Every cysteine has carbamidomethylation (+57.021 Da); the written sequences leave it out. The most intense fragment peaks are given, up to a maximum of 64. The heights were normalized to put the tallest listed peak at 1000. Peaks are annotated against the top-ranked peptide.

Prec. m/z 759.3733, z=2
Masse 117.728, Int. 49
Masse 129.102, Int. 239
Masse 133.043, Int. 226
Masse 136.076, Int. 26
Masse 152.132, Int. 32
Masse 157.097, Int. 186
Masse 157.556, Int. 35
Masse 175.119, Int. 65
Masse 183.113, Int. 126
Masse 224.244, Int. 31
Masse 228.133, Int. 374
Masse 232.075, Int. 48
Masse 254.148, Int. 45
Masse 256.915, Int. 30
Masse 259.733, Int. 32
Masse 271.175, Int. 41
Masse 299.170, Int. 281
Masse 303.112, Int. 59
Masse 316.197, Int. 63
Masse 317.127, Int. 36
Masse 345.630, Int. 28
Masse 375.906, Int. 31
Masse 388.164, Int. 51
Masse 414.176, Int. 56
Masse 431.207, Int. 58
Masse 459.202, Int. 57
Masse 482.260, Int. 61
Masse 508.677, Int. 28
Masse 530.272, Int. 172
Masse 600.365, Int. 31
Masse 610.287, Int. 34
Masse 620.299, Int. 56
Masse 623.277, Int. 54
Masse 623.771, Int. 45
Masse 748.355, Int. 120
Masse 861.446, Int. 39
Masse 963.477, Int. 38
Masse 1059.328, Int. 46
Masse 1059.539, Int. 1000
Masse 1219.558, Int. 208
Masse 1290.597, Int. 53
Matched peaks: 175.119: y1 | 620.299: y5 | 748.355: y6 | 861.446: y7 | 1059.539: y9 | 530.272: y9^2+ | 1219.558: y10 | 610.287: y10^2+ | 1290.597: y11 | 157.097: b2 | 228.133: b3 | 299.170: b4 | 459.202: b5 | 129.102: a2 | 271.175: a4 | 431.207: a5 | 232.075: int. AC | 303.112: int. AAC | 133.043: immonium C(cam)
Candidates, best first: {"GVAACPTLQSQTER": "near certain"}
Mods: only the fixed ones
Monoisotopic mass: 1516.7304 Da
Mass error: +1.1 ppm
Share of listed intensity explained: 77%
Backbone bonds with an ion: 8 of 13
Protein match: Leucine carboxyl methyltransferase 1 (TRIADDRAFT_20408, B3RN30)
Observed mass: 1516.732 Da

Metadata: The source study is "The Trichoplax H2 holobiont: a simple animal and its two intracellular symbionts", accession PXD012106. Material from Trichoplax sp. H2 was analysed. The sample: material: whole animals. The proteins had been digested by trypsin. How were the spectra acquired? On Q Exactive, using HCD.